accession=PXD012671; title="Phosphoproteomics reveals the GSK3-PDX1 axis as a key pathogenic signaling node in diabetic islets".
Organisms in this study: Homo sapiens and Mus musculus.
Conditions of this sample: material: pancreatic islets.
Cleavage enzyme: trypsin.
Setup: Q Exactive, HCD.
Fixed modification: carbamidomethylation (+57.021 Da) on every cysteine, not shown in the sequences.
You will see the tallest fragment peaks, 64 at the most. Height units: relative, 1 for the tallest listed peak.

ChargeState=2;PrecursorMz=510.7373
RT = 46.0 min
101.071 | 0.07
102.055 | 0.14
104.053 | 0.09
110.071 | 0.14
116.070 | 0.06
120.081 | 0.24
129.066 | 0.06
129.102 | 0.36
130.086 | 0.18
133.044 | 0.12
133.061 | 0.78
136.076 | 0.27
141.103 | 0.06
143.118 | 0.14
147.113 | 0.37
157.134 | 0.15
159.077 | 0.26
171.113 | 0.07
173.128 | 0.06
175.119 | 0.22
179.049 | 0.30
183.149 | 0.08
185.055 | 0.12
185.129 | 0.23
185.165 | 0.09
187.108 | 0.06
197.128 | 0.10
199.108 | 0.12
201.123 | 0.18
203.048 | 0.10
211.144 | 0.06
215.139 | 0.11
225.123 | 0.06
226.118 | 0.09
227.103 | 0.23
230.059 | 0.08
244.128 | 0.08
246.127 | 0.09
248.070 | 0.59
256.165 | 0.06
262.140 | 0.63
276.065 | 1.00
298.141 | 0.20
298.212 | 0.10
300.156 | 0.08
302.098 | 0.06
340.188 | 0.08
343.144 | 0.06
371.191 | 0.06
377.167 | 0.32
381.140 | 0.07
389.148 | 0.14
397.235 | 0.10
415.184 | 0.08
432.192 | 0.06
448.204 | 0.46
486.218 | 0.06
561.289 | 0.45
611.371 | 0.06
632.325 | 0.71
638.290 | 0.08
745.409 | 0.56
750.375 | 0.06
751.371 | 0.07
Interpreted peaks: y(1)-H2O = 129.102 | y(1)-NH3 = 130.086 | imm. C(cam) = 133.044 | y(1) = 147.113 | internal LA-CO = 157.134 | internal LA = 185.129 | y(2)-H2O = 244.128 | a(2) = 248.070 | internal ALA = 256.165 | y(2) = 262.140 | b(2) = 276.065 | internal LAL = 298.212 | internal LAD = 300.156 | internal ADD = 302.098 | internal ALAD = 371.191 | y(3) = 377.167 | b(3) = 389.148 | internal LADD = 415.184 | y(4) = 448.204 | y(5) = 561.289 | y(6) = 632.325 | y(7) = 745.409
Candidates, best first:
1. N[Deamidated]CLALADDK (high, 99%)
Molecular formula: C41H69N11O17S
Theoretical neutral mass: 1019.4594 Da
Error: +0.7 ppm
Share of listed intensity explained: 56%
Taxon: Homo sapiens